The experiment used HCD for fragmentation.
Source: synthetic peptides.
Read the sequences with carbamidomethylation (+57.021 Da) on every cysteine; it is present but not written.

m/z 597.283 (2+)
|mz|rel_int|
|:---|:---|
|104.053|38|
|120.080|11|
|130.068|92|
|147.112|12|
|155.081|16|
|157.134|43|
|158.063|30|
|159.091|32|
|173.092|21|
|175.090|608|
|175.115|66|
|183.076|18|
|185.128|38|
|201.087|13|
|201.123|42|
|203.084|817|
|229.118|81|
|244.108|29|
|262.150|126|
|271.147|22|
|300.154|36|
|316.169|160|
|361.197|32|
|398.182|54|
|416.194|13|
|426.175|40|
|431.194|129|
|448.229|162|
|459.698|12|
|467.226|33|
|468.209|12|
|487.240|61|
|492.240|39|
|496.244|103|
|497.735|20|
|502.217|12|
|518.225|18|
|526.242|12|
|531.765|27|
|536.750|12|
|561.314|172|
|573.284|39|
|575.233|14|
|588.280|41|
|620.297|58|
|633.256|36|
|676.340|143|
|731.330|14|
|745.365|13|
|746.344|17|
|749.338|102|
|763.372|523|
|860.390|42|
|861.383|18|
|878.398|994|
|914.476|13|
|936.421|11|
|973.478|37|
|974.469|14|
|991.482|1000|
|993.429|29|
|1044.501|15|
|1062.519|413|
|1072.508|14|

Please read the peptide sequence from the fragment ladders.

Precursor (2+) at m/z 597.283: neutral mass 1192.551 Da.

y-ion ladder, read starting at the C-terminus, from H2O plus a proton (19.018):
y2 262.150: +243.132 = a gap that could be D + K, or R + S
y3 448.229: +186.079 = W
y4 561.314: +113.085 = L/I
y5 676.340: +115.026 = D
y6 763.372: +87.032 = S
y7 878.398: +115.026 = D
y8 991.482: +113.084 = L/I
y9 1062.519: +71.037 = A
From the last y ion to the whole peptide (MH+): 131.04 = M

Start at 1.007 (a proton) and follow the b series from the N-terminus:
b2 203.084: +202.077 = a gap that could be A + M, or D + S, or T + T
b3 316.169: +113.085 = L/I
b4 431.194: +115.025 = D
b5 518.225: +87.031 = S
b6 633.256: +115.031 = D
b7 746.344: +113.088 = L/I
Subtracting water and the last b ion from MH+: 429.20 = an open gap

Putting the steps together: MALDSDLW[243.132]. This is not a full sequence. L = Leu or Ile.

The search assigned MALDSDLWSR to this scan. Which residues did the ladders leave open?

Gap 243.132 -> SR (243.133)
The whole peptide comes to 1192.555 Da, against 1192.551 measured.

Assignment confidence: 99%
Assigned peaks: immonium M = 104.053, internal AL-CO = 157.134, immonium W = 159.091, a(2) = 175.090, internal AL = 185.128, internal LD-CO = 201.123, b(2) = 203.084, internal LD = 229.118, y(2) = 262.150, internal ALD = 300.154, b(3) = 316.169, b(4) = 431.194, y(3) = 448.229, y(8)-H2O^2+ = 487.240, y(8)^2+ = 496.244, b(5) = 518.225, y(9)^2+ = 531.765, y(4) = 561.314, precursor-H2O^2+ = 588.280, b(6) = 633.256, y(5) = 676.340, y(6)-H2O = 745.365, b(7) = 746.344, y(6) = 763.372, y(7)-H2O = 860.390, y(7) = 878.398, y(8)-H2O = 973.478, y(8) = 991.482, y(9)-H2O = 1044.501, y(9) = 1062.519